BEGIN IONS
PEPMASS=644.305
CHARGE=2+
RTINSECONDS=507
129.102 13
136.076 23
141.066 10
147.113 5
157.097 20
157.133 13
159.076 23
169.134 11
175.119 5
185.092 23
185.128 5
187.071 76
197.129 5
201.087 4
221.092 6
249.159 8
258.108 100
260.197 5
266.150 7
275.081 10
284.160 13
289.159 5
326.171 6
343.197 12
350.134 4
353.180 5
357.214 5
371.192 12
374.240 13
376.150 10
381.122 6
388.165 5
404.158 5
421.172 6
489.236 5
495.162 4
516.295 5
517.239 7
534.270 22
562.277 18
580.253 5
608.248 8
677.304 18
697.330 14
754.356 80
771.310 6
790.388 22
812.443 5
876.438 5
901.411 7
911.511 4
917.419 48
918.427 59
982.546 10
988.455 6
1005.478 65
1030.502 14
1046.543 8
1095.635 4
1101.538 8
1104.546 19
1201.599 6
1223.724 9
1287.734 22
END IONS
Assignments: 147.11 y1 +K; 260.20 y2 +L; 374.24 y3 +N; 534.27 y4 +C[+57.0215]; 697.33 y5 +Y; 754.36 y6 +G; 917.42 y7 +Y; 1030.50 y8 +L; 1101.54 y9 +A; 187.07 b2 +GE; 258.11 b3 +A; 371.19 b4 +L; 129.10 y1-H2O; 357.21 y3-NH3; 517.24 y4-NH3; 353.18 b4-H2O; 159.08 a2; 343.20 a4; 157.13 int. AL-CO; 185.13 int. AL; 201.09 int. EA; 221.09 int. YG; 275.08 int. C[+57.0215]N; 381.12 int. GYC[+57.0215]; 388.17 int. C[+57.0215]NL; 495.16 int. GYC[+57.0215]N; 136.08 Imm-Y
Peptide: GEALYGYC[+57.0215]NLK
How sure: 0.99
Competing matches: none
Mods: carbamidomethylation on C8 | Calculated mass: 1286.5965 Da | Intensity explained: 54% | Cleavages seen: 9 of 10 | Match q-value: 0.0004 | Measured neutral mass: 1286.595 Da

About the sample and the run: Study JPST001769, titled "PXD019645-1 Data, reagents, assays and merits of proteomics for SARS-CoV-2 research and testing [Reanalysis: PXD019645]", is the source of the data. The proteins had been digested by trypsin. For these measurements the instrument was Orbitrap Fusion Lumos.